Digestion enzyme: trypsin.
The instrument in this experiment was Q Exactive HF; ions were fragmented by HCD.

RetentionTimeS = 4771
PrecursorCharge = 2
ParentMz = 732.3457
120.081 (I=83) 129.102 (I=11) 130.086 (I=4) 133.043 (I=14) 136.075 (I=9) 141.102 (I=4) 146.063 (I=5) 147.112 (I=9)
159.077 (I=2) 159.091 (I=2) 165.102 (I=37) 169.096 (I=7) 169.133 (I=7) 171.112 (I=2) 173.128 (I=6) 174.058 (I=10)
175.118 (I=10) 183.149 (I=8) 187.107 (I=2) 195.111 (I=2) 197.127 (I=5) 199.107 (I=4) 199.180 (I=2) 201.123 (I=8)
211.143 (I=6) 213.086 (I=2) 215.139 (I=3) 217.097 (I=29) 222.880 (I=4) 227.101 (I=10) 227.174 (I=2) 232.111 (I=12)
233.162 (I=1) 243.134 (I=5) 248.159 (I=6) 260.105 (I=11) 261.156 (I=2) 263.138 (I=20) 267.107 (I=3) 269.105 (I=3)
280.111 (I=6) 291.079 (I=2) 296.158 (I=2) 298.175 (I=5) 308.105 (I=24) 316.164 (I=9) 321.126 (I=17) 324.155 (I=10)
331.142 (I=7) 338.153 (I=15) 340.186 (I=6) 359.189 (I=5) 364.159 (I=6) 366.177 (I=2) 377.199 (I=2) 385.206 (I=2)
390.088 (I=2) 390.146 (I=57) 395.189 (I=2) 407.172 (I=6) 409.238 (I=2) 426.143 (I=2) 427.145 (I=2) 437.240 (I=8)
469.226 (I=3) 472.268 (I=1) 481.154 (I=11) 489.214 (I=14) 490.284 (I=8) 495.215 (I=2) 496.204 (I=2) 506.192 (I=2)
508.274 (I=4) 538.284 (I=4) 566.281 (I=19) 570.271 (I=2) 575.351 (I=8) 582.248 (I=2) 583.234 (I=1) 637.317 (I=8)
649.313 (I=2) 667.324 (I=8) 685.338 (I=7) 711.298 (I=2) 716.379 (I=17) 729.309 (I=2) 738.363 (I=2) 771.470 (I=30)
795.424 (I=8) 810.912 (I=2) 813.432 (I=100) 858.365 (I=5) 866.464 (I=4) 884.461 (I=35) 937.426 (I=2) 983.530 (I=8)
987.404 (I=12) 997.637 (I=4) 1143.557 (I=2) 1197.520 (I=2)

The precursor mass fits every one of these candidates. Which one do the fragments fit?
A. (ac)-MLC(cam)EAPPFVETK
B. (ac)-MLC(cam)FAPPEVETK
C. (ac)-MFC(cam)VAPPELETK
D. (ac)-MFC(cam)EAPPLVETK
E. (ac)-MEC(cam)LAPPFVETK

Result: C, (ac)-MFC(cam)VAPPELETK. Series b and y, matched ions: 4 for A, 4 for B, 12 for C, 8 for D and 4 for E.

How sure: 0.99
Explained peaks:
- y1 +K, 147.112
- y2 +T, 248.159
- y3 +E, 377.199
- y4 +L, 490.284
- y6 +PE, 716.379
- y7 +P, 813.432
- y8 +A, 884.461
- y9 +V, 983.530
- y10 +C(cam), 1143.557
- b1 +(ac)-M, 174.058
- b2 +F, 321.126
- b3 +C(cam), 481.154
- y1-H2O, 129.102
- y1-NH3, 130.086
- y3-H2O, 359.189
- y4-H2O, 472.268
- y7-H2O, 795.424
- y8-H2O, 866.464
- a1, 146.063
- int. PPE, 324.155
- int. C(cam)VA, 331.142
- int. PEL, 340.186
- int. APPE, 395.189
- int. FC(cam)V, 407.172
- int. PPEL, 437.240
- int. PELE, 469.226
- int. PPELE, 566.281
- int. PELET, 570.271
- int. PPELET, 667.324
- immonium F, 120.081
- immonium C(cam), 133.043